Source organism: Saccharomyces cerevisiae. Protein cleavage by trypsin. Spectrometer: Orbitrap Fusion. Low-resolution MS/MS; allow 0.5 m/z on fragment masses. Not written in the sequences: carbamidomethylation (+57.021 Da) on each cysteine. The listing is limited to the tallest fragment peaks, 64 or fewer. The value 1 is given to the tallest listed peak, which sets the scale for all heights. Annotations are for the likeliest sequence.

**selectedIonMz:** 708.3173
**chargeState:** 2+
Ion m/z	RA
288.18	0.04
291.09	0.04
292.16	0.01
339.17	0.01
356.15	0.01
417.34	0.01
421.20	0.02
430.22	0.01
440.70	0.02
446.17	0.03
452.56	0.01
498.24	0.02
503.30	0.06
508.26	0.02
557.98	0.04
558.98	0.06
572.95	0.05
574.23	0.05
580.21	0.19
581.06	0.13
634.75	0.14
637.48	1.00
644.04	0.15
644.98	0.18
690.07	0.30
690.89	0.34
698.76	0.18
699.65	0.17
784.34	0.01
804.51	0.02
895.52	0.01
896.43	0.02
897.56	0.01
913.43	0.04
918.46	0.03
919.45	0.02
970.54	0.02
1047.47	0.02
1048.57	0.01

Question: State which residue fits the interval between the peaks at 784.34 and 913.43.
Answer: The observed gap, 129.09, agrees with the residue mass of glutamate (E), 129.04.

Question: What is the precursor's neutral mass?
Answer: 1414.620 Da, where the mass equals 2 times (m/z − 1.00728).

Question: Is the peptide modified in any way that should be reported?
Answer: The answer is no.

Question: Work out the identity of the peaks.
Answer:
446.17  y4
503.30  y5 +G
918.46  y9
1047.47  y10 +E
637.48  y12^2 +PE
498.24  b5
784.34  b8 +NAT
913.43  b9 +E
919.45  y9+i
1048.57  y10+i

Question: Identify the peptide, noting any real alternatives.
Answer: AAPEENATEGPSDK
Estimated confidence: high

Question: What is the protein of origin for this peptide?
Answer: Transcription regulatory protein SNF12 (SNF12, P53628), residues 204 to 217.